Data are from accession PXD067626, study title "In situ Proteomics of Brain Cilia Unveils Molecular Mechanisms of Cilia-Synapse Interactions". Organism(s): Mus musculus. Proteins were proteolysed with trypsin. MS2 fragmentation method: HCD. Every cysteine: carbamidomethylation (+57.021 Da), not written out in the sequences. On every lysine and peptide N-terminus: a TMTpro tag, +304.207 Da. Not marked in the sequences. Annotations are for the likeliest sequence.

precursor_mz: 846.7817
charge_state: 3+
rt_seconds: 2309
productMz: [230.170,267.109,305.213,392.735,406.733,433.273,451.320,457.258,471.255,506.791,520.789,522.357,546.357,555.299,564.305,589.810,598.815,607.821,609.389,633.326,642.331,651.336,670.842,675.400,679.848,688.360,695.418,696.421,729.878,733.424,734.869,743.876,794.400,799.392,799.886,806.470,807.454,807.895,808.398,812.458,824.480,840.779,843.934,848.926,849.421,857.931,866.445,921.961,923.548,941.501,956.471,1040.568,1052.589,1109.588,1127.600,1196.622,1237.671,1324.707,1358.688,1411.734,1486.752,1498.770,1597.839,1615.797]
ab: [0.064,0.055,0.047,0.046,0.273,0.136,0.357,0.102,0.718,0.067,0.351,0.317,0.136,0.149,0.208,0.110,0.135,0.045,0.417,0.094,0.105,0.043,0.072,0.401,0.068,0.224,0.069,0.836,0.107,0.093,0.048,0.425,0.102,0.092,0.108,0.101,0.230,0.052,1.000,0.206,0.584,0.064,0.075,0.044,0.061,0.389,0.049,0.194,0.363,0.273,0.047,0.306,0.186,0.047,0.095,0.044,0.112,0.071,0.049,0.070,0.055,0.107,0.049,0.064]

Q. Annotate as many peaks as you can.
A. 451.320 [y_1 +K] | 522.357 [y_2 +A] | 609.389 [y_3 +S] | 696.421 [y_4 +S] | 824.480 [y_5 +Q] | 923.548 [y_6 +V] | 1052.589 [y_7 +E] | 1237.671 [y_9 +GQ] | 1324.707 [y_10 +S] | 1411.734 [y_11 +S] | 1498.770 [y_12 +S] | 1597.839 [y_13 +V] | 433.273 [b_1 +Q] | 546.357 [b_2 +I] | 675.400 [b_3 +E] | 812.458 [b_4 +H] | 406.733 [b_4++] | 941.501 [b_5 +E] | 471.255 [b_5++] | 1040.568 [b_6 +V] | 520.789 [b_6++] | 1127.600 [b_7 +S] | 564.305 [b_7++] | 607.821 [b_8++ +S] | 651.336 [b_9++ +S] | 1358.688 [b_10 +G] | 679.848 [b_10++] | 1486.752 [b_11 +Q] | 743.876 [b_11++] | 1615.797 [b_12 +E] | 808.398 [b_12++] | 857.931 [b_13++ +V] | 921.961 [b_14++ +Q] | 806.470 [y_5-H2O] | 807.454 [y_5-NH3] | 1109.588 [b_7-H2O] | 555.299 [b_7-H2O++] | 1196.622 [b_8-H2O] | 598.815 [b_8-H2O++] | 642.331 [b_9-H2O++] | 670.842 [b_10-H2O++] | 734.869 [b_11-H2O++] | 799.392 [b_12-H2O++] | 799.886 [b_12-NH3++] | 848.926 [b_13-H2O++] | 849.421 [b_13-NH3++] | 956.471 [b_15-H2O++] | 840.779 [precursor-H2O+++] | 267.109 [EH internal] | 305.213 [whole tag]

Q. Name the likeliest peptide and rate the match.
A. QIEHEVSSSGQEVQSSAK, probability 99%

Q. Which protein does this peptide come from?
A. Keratin, type I cytoskeletal 9 (KRT9, P35527, Homo sapiens), residues 351 to 368.

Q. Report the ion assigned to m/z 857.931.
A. Identity of m/z 857.931: b_13++ - the first 13 residues (QIEHEVSSSGQEV), charge 2+.

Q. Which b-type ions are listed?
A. b1, b2, b3, b4, b5, b6, b7, b8, b9, b10, b11, b12, b13 and b14.

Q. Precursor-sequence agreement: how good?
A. With a calculated m/z of 846.7812, the error comes to +0.6 ppm.